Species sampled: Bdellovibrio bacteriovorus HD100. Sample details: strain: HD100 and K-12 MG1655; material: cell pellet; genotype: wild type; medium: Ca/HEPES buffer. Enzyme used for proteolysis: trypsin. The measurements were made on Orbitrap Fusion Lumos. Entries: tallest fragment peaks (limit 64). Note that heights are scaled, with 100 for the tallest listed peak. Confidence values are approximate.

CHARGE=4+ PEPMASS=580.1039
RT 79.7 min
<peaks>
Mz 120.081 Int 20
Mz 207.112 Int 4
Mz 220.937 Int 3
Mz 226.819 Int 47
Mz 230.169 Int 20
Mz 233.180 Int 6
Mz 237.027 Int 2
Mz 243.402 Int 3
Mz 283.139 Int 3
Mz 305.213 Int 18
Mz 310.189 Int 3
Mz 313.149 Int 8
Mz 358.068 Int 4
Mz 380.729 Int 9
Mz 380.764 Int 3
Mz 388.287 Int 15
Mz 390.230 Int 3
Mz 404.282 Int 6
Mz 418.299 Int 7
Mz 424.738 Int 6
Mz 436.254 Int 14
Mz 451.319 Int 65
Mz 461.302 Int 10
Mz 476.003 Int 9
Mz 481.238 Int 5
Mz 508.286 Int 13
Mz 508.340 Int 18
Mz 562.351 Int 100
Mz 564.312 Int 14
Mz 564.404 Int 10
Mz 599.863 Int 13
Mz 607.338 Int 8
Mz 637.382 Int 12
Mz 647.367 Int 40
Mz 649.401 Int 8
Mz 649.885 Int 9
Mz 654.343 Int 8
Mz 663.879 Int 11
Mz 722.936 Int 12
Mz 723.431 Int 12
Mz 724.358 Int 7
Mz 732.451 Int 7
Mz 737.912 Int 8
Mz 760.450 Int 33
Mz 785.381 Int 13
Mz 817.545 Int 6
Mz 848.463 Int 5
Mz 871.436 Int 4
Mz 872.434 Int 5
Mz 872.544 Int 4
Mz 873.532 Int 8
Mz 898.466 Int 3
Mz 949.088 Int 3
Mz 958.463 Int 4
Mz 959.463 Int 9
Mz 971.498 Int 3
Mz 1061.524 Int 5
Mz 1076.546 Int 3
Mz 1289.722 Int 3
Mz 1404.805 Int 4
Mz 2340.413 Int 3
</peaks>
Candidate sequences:
1. [TMTpro]-VENLLFVK[TMTpro]EEGK[TMTpro] [confident, 99%]
Modified residues: a TMTpro tag on the N-terminus, a TMTpro tag on K8 and a TMTpro tag on K12 | Formula: C88[13C]21H180N18[15N]6O29 | Calculated monoisotopic mass: 2316.3875 Da | Error: -0.4 ppm | Explained intensity: 38% | Bonds covered: 9 of 11 | Protein: DNA polymerase III subunit gamma/tau (dnaX, Q6MH32) | Protein positions: 510-521 | Precursor neutral mass: 2316.386 Da | Residues whose order the peaks leave open: E2-N3, K8-E9
Interpreted peaks: 120.08 imm. F; 305.21 intact tag; 310.19 y3-H2O 2+; 404.28 b1; 451.32 y1; 508.34 y2; 599.86 y5 2+; 637.38 y3; 647.37 b3; 649.40 y6 2+; 722.94 y7 2+; 723.43 y7 2+ 13C; 732.45 a4; 760.45 b4; 873.53 b5